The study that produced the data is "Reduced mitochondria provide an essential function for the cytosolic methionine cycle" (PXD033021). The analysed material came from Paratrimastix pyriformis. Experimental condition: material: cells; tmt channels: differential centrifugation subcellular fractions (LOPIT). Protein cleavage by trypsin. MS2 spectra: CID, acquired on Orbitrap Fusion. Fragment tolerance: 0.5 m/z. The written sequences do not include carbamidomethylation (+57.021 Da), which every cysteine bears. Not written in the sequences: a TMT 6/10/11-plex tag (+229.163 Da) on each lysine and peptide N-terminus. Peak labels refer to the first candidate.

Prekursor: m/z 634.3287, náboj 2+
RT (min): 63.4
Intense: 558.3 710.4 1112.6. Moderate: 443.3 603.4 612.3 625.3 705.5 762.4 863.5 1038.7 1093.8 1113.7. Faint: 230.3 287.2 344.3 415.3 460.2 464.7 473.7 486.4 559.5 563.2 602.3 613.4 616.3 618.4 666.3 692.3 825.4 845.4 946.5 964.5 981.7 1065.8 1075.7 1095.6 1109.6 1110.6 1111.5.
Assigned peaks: [(563.2, "y5+"), (710.4, "y6+ +F"), (825.4, "y7+ +D"), (981.7, "y9+ +GV"), (344.3, "b2+ +GG"), (443.3, "b3+ +V"), (558.3, "b4+ +D"), (705.5, "b5+ +F"), (762.4, "b6+ +G"), (863.5, "b7+ +T"), (1093.8, "b9+ +TE"), (692.3, "y6-H2O+"), (845.4, "b7-H2O+"), (946.5, "b8-H2O+"), (1075.7, "b9-H2O+"), (415.3, "a3+"), (625.3, "precursor-H2O++")]
Best hit: GGVDFGTTER (prob. 99%)
Chemical formula: C51[13C]4H87N14[15N]O19 | Precursor mass error: +1.7 ppm | Share of listed intensity explained: 71% | Bonds covered: 8 of 9 | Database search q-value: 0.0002 | Precursor neutral mass: 1266.643 Da | Order not fixed by the main ion series: T8-E9